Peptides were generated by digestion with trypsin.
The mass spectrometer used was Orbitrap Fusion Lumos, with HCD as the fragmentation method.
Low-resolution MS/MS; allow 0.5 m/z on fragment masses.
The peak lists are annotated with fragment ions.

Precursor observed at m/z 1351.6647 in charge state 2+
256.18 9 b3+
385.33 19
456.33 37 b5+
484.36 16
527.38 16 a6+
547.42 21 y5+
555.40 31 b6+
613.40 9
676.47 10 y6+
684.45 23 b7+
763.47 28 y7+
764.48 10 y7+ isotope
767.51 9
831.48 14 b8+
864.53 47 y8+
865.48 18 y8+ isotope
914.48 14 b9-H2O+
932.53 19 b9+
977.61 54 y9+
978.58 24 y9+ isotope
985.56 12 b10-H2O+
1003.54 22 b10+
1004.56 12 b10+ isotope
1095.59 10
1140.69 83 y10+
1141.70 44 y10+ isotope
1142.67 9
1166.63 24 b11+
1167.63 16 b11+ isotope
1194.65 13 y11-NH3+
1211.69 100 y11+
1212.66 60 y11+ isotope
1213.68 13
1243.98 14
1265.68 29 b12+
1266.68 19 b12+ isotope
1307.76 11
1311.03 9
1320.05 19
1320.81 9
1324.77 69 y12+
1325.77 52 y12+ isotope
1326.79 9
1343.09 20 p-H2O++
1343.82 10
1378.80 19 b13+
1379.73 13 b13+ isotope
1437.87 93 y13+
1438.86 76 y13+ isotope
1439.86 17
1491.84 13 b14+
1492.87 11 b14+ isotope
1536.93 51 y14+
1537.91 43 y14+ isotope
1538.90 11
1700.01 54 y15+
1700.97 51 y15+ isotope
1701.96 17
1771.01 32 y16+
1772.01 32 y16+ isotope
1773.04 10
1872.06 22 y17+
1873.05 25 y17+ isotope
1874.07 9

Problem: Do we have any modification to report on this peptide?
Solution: Yes. What should be reported: oxidation on M8.

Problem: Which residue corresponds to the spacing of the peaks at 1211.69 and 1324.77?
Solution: The gap equals 113.08 and corresponds to leucine or isoleucine (L/I), which has a residue mass of 113.08.

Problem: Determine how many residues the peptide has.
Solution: It has 25 residues.

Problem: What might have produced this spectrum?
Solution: APSAEVEM(ox)TAYVLLAYLTSESSRPT [very high]